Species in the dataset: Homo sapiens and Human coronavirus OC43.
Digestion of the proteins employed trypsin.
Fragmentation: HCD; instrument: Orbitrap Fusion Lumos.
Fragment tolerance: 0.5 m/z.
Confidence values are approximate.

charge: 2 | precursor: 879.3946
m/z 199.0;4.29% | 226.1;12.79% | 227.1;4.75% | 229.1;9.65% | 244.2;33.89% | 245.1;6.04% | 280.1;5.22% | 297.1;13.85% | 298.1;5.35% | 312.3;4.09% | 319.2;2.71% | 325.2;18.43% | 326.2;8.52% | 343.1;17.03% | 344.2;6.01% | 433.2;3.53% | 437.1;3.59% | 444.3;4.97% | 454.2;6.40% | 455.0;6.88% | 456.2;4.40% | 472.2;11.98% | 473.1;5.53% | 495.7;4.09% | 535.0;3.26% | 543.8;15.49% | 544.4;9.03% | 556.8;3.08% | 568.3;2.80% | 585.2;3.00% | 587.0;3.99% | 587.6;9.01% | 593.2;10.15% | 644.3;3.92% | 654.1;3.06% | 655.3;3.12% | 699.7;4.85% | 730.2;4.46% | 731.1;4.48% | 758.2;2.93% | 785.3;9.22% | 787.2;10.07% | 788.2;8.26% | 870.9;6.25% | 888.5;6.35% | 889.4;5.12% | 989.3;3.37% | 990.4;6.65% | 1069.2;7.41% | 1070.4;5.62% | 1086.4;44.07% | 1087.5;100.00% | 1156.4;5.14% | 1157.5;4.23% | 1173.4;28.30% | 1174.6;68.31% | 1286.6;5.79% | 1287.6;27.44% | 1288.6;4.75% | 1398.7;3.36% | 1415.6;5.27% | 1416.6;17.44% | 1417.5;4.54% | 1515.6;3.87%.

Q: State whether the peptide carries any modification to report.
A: Yes. Modification list: carbamidomethylation on C12.

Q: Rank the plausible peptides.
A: ENVELSPTTGHC[+57.0215]NSGR (confidence 99%)

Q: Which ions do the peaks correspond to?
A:
319.2  y3
433.2  y4
593.2  y5
730.2  y6
787.2  y7
989.3  y9
1086.4  y10
543.8  y10^2
1173.4  y11
587.6  y11^2
1286.6  y12
1415.6  y13
244.2  b2
343.1  b3
472.2  b4
585.2  b5
1156.4  y11-NH3
226.1  b2-H2O
325.2  b3-H2O
454.2  b4-H2O
455.0  b4-NH3
568.3  b5-NH3
655.3  b6-NH3
644.3  a6
1157.5  y11-NH3 M+1

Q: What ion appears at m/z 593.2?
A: The ion at m/z 593.2 is y5, corresponding to the last 5 residues (CNSGR), charge 1+.

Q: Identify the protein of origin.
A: Neurofibromin (NF1, P21359, Homo sapiens), residues 2797 to 2812.

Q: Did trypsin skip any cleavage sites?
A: No missed sites.